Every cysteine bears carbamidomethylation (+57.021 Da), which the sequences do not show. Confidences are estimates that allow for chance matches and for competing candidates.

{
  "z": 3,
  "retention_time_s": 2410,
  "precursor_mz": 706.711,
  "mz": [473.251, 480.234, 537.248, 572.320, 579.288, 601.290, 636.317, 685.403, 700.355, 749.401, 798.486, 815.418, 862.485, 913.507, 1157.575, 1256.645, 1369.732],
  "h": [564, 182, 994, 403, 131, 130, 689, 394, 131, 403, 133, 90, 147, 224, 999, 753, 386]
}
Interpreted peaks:
y5	537.248
y6	636.317
y7	749.401
y8	862.485
b9	913.507
b11	1157.575
b11 2+	579.288
b12	1256.645
b13	1369.732
y5-CH4SO	473.251
y6-CH4SO	572.320
y7-CH4SO	685.403
y8-CH4SO	798.486
Proposed peptide: DAGVTIKEVDEVLLVGGM[Oxidation]TR (very likely)
Mods: oxidation on M18
Explained intensity: 92%
Bond coverage: 6 of 19
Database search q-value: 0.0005
Precursor neutral mass: 2117.111 Da

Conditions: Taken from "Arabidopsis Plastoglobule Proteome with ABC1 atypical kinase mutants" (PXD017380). This sample is of Arabidopsis thaliana origin. Conditions of this sample: strain: Col-0; time: 2.5 weeks growth; medium: soil, 16 hour photoperiod. Digested with trypsin. Acquisition instrument: Q Exactive.